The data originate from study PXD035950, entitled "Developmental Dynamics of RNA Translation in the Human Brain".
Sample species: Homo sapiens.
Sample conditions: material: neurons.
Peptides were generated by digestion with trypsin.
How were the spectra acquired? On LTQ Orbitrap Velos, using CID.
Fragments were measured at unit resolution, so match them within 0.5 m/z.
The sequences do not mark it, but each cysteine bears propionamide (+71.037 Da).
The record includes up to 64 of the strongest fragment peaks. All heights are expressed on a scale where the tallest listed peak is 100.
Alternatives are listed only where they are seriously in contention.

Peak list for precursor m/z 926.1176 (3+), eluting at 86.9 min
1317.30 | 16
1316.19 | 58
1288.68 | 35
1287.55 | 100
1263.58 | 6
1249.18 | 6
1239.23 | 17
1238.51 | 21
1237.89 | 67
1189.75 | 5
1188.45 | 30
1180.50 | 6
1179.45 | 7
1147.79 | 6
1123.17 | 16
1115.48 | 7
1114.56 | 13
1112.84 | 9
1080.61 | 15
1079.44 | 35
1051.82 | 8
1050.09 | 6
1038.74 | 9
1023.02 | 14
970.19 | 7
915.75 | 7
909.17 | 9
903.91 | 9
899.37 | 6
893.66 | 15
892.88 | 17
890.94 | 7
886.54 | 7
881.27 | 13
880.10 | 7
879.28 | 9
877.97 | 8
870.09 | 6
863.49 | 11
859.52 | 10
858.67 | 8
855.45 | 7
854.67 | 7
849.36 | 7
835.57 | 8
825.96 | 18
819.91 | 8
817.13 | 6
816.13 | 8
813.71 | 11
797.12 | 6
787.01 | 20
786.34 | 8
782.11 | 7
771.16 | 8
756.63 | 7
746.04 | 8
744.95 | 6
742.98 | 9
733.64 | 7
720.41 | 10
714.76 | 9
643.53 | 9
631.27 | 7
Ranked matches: no peptide assigned